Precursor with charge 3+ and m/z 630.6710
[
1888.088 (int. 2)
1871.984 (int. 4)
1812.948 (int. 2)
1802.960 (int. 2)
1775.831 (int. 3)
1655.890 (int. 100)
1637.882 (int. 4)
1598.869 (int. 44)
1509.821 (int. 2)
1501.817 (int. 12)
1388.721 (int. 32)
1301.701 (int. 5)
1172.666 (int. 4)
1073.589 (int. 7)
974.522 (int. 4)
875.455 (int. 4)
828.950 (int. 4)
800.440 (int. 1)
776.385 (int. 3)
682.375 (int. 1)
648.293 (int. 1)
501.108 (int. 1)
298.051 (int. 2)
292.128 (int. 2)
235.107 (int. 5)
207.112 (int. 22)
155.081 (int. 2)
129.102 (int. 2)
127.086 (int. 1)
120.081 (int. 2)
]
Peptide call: SFGPISEVVVVKDRETQ 99%
Mass error: +0.9 ppm | Intensity explained: 91% | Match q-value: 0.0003 | Source protein: RNA binding motif protein 3 (RBM3, F6RBQ9) | Residues: 28-44 | Precursor neutral mass: 1888.991 Da | Order not fixed by the main ion series: D13-Q17
Ions assigned: 120.08 F immonium | 127.09 internal GP-CO | 155.08 internal GP | 207.11 a2 | 235.11 b2 | 292.13 b3 | 648.29 y5 | 776.39 y6 | 875.46 y7 | 974.52 y8 | 1073.59 y9 | 1172.67 y10 | 1301.70 y11 | 1388.72 y12 | 1501.82 y13 | 1598.87 y14 | 1637.88 y15-H2O | 1655.89 y15 | 1802.96 y16

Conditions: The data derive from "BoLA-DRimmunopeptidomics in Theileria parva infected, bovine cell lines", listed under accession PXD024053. This sample is of Bos taurus origin. Sample preparation did not include digestion with a protease.